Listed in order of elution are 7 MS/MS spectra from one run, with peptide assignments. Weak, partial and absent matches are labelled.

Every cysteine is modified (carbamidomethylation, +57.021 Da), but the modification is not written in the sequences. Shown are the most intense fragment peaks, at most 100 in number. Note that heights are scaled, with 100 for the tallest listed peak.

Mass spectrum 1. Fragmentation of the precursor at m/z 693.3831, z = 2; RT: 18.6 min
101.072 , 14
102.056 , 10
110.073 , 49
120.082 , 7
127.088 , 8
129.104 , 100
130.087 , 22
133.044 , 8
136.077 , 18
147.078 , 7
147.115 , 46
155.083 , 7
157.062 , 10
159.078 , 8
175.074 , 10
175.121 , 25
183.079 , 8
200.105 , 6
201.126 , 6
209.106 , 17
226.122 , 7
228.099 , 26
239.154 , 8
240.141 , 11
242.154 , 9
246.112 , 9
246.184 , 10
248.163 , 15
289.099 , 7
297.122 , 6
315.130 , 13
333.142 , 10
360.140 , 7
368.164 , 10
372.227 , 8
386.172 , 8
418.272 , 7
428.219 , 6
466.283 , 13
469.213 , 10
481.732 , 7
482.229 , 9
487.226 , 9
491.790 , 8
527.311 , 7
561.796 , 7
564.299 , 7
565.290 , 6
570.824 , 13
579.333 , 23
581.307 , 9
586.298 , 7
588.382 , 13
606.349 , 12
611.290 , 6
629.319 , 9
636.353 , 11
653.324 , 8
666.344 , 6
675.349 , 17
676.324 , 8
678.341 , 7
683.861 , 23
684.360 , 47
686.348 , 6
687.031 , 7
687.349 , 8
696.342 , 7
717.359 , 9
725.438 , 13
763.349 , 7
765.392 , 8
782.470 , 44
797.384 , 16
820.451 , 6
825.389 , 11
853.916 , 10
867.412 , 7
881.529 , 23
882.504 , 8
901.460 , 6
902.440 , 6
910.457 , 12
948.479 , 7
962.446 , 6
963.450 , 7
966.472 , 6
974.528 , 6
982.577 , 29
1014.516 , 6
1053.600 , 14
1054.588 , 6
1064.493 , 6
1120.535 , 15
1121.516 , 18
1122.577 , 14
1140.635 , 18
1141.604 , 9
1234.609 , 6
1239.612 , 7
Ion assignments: y(1) +K = 147.12, y(2) +V = 246.18, y(4) +TA = 418.27, y(6) +GL = 588.38, y(7) +H = 725.44, y(8) +G = 782.47, y(9) +V = 881.53, y(10) +T = 982.58, y(10) 2+ = 491.79, y(11) +A = 1053.60, y(11) 2+ = 527.31, y(12) +S = 1140.64, y(12) 2+ = 570.82, y(13) 2+ +A = 606.35, b(2) +SS = 175.07, b(3) +A = 246.11, b(4) +S = 333.14, b(14) = 1239.61, y(1)-H2O = 129.10, y(1)-NH3 = 130.09, b(2)-H2O = 157.06, b(3)-H2O = 228.10, b(4)-H2O = 315.13, b(5)-H2O = 386.17, b(6)-H2O = 487.23, b(7)-H2O = 586.30, b(13)-H2O = 1122.58, b(13)-H2O 2+ = 561.80, a(2) = 147.08, p-H2O 2+ = 684.36, imm H = 110.07
Best candidate: SSASATVGHGLTAVK (confidence 0.99)
Error: +14.9 ppm
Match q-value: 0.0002

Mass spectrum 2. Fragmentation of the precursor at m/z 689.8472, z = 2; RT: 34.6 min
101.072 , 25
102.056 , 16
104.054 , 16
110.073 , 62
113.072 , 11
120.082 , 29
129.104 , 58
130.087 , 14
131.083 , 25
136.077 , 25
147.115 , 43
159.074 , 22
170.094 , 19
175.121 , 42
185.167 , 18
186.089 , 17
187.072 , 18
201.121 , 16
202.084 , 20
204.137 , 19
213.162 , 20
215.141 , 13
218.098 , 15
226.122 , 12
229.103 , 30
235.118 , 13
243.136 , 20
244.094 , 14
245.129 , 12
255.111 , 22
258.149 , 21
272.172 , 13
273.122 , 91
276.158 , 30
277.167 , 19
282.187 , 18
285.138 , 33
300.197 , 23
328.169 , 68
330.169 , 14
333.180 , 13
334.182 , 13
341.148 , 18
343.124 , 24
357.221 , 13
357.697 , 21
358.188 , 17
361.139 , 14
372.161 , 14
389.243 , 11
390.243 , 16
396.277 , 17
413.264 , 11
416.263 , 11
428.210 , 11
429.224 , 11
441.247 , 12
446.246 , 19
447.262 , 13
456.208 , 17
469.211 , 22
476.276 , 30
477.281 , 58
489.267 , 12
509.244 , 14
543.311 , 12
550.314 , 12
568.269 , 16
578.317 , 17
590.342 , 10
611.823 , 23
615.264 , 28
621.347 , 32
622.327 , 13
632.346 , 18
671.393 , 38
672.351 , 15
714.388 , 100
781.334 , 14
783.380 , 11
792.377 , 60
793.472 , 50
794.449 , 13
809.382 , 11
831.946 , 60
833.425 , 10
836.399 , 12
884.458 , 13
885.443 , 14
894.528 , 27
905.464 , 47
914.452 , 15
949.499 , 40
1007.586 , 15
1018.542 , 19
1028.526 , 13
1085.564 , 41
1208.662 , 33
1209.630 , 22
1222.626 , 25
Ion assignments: y(1) +R = 175.12, y(4) +VAA = 416.26, y(6) +TD = 632.35, y(7) +C = 792.38, y(8) +L = 905.46, y(9) +L = 1018.54, b(4) = 361.14, b(4)-H2O = 343.12, b(5)-H2O = 456.21
Best candidate: DSGTLLCTDVAAR (confidence 0.90)
Error: +17.4 ppm
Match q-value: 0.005

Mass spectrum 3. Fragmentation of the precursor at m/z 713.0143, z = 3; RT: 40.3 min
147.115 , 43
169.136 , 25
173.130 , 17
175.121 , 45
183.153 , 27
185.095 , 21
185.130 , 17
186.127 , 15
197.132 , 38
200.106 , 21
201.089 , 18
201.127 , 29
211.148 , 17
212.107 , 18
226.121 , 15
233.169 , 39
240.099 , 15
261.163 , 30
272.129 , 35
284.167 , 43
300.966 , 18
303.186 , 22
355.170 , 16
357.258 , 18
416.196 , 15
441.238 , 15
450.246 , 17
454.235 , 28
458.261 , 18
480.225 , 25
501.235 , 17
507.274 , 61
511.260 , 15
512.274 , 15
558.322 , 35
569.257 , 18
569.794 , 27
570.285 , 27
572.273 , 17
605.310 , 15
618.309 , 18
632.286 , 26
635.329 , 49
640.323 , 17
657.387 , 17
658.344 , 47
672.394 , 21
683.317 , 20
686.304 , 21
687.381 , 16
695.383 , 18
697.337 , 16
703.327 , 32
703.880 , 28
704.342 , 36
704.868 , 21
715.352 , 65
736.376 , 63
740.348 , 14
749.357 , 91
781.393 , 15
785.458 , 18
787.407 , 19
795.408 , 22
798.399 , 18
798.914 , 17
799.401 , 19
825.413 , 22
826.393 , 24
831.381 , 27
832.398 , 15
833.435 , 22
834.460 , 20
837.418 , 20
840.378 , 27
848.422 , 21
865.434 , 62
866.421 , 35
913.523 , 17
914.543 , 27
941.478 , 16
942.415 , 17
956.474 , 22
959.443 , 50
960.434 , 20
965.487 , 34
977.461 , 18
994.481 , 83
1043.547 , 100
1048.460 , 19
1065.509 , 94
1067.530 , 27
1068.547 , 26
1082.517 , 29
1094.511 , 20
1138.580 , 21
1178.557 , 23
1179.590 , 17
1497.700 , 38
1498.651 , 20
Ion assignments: y(1) +R = 175.12, y(2) +Q = 303.19, y(3) +F = 450.25, y(4) +G = 507.27, y(5) +Q = 635.33, y(6) +T = 736.38, y(7) +E = 865.43, y(8) +E = 994.48, y(9) +A = 1065.51, y(10) +L = 1178.56, b(4) = 501.24, b(5) +M = 632.29, b(6) +A = 703.33, b(7) +Q = 831.38, b(7) 2+ = 416.20, b(8) +Q = 959.44, b(8) 2+ = 480.23, b(10) 2+ +LA = 572.27, y(5)-NH3 = 618.31, y(8)-NH3 = 977.46, y(9)-NH3 = 1048.46, b(2)-H2O = 226.12, b(3)-H2O = 355.17, b(8)-NH3 = 942.42
Best candidate: DKEQMAQQLAEETQGFQR (confidence 0.99)
Error: +14.3 ppm
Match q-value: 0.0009

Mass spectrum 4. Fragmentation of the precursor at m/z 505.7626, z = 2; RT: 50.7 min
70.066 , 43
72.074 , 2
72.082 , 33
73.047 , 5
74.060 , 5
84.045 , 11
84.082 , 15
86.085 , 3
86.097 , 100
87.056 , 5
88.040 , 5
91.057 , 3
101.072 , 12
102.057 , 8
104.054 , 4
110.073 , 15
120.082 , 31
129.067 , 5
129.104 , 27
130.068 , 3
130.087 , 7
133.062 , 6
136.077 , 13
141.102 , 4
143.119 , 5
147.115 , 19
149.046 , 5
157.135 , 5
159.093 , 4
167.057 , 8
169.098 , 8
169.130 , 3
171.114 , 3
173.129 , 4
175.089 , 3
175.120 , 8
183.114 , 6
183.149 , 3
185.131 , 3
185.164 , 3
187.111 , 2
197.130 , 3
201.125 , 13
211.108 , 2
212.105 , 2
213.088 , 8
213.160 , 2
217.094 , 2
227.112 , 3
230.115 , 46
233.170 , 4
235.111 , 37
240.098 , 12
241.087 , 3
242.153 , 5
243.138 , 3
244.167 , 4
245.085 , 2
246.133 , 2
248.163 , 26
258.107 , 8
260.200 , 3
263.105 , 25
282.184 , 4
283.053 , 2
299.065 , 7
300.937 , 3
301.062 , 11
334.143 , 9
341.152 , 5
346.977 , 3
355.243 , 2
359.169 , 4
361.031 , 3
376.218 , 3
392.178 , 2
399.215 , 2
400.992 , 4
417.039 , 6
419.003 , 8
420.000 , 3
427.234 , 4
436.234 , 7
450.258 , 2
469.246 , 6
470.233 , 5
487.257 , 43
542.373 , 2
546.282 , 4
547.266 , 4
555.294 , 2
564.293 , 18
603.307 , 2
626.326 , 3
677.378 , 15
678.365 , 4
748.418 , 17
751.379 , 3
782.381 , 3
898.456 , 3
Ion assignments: y(1) +R = 175.12, y(3) +FN = 436.23, y(4) +Q = 564.29, y(5) +I = 677.38, y(6) +A = 748.42, b(2) +DF = 263.11, b(3) +A = 334.14, y(4)-H2O = 546.28, y(4)-NH3 = 547.27, a(1) = 88.04, a(2) = 235.11, imm Q-NH3 = 84.05, imm L/I = 86.10, imm N = 87.06, imm Q = 101.07, imm F = 120.08
Best candidate: DFAIQFNR (confidence 0.70)

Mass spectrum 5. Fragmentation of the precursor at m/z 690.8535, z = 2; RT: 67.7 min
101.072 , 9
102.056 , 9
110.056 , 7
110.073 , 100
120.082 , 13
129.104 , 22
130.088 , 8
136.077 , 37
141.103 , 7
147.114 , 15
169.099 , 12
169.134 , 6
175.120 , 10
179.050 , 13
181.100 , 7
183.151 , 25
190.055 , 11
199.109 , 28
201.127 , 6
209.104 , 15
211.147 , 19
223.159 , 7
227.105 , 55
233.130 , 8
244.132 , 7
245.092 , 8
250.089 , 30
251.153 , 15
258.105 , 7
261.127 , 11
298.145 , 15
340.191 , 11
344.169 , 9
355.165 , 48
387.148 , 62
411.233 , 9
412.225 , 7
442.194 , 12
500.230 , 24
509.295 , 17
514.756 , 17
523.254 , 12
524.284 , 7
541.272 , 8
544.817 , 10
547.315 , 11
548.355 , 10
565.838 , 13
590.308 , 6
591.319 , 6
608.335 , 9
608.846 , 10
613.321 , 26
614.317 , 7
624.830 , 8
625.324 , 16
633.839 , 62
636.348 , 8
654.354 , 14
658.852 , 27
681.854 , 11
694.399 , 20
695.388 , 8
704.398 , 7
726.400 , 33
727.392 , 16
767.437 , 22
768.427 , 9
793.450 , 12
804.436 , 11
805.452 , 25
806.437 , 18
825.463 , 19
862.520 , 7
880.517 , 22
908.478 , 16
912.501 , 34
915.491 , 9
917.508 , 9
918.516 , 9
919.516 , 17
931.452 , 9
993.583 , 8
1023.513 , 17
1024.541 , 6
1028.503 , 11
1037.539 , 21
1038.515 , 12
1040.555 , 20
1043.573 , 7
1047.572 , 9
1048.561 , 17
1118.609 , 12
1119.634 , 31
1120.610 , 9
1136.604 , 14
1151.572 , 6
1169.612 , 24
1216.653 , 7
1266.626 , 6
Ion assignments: y(1) +R = 175.12, y(5) = 727.39, b(2) +PE = 227.11, b(3) +A = 298.15, b(4) +G = 355.17, y(10)-H2O = 1136.60, y(11)-NH3 = 1266.63, a(2) = 199.11, p-H2O 2+ = 681.85, imm E = 102.06, imm F = 120.08, imm Y = 136.08
Best candidate: PEAGLGEYLFER (confidence 0.50)

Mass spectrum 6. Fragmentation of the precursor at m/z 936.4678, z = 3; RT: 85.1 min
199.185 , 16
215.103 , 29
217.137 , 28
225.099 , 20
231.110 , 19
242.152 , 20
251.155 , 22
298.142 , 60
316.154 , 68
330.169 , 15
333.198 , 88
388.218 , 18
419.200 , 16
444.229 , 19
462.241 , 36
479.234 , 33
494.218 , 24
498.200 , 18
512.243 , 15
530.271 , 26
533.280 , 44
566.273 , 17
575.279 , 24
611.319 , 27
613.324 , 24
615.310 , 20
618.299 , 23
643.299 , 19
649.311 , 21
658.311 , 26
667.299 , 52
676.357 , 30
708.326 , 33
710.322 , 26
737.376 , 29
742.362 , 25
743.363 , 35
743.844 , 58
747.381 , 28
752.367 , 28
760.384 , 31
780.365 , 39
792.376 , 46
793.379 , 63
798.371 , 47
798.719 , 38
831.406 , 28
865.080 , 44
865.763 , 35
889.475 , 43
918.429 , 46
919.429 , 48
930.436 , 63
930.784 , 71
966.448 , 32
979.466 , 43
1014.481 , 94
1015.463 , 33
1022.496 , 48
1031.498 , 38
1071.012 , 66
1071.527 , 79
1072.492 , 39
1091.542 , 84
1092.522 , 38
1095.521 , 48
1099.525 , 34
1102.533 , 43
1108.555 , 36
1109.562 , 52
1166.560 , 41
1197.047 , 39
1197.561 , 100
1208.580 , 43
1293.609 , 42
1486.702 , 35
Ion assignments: y(2) +WK = 333.20, y(3) +E = 462.24, y(4) +A = 533.28, y(8) = 889.48, y(10) +SD = 1091.54, y(14) = 1486.70, y(14) 2+ = 743.84, y(19) 2+ = 1014.48, y(20) 2+ +L = 1071.01, y(23) 3+ +VN[+0.9840]H = 831.41, b(2) +VD = 215.10, b(3) +T = 316.15, b(6) +VN[+0.9840]H = 667.30, b(9) +LAD = 966.45, b(11) +EL = 1208.58, y(3)-H2O = 444.23, b(3)-H2O = 298.14, b(5)-H2O = 512.24, b(21)-H2O 2+ = 1072.49, p-H2O 3+ = 930.44, p-NH3 3+ = 930.78
Best candidate: VDTVN[+0.9840]HLADELINSGHSDAATIAEWK (confidence 0.85)
Error: +14.5 ppm
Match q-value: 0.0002

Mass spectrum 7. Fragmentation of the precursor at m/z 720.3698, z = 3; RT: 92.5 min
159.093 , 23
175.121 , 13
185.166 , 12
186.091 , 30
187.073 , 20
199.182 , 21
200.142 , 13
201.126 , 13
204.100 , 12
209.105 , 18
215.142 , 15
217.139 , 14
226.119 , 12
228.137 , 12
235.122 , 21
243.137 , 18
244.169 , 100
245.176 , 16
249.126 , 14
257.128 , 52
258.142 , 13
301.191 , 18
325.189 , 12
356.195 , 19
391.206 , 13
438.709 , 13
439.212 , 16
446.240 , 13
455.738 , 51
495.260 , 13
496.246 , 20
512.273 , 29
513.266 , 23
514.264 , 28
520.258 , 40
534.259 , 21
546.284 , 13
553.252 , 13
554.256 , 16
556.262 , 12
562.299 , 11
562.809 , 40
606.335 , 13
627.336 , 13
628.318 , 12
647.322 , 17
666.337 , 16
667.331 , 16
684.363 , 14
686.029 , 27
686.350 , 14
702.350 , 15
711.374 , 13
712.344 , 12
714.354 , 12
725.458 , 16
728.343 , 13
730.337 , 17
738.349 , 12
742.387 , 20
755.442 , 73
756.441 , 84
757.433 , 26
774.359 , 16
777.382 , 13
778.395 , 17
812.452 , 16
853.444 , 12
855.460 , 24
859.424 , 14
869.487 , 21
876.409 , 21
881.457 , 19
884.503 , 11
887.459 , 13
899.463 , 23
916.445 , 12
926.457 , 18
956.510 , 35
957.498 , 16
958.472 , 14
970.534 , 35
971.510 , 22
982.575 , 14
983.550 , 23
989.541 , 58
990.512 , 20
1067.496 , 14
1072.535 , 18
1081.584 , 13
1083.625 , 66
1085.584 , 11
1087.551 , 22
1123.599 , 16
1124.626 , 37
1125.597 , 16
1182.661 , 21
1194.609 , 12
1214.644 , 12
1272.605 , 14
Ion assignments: y(4) = 514.26, y(7) +DLI = 855.46, y(8) +T = 956.51, y(9) +M = 1087.55, b(2) +HP = 235.12, b(4) +GF = 439.21, b(7) +FTS = 774.36, b(8) +I = 887.46, b(10) +GQ = 1072.54, y(2)-H2O = 258.14, y(4)-H2O = 496.25, y(4)-NH3 2+ = 249.13, y(12)-H2O 2+ = 684.36, y(14)-H2O 2+ = 778.40, b(9)-H2O = 926.46, p-H2O 3+ = 714.35
Best candidate: HPGFFTSIGQMTDLIHTEK (confidence 0.99)
Error: +16.6 ppm
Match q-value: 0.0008

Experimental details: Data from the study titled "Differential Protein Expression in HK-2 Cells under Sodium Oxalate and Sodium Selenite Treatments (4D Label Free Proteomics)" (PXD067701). The sample comes from Homo sapiens. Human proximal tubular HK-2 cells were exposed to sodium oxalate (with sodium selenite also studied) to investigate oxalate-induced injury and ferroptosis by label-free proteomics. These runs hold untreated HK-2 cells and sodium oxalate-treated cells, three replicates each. Sample details: strain: HK-2; material: cells; treatment: sodium oxalate. The enzyme used for digestion was trypsin. Setup: Q Exactive, HCD.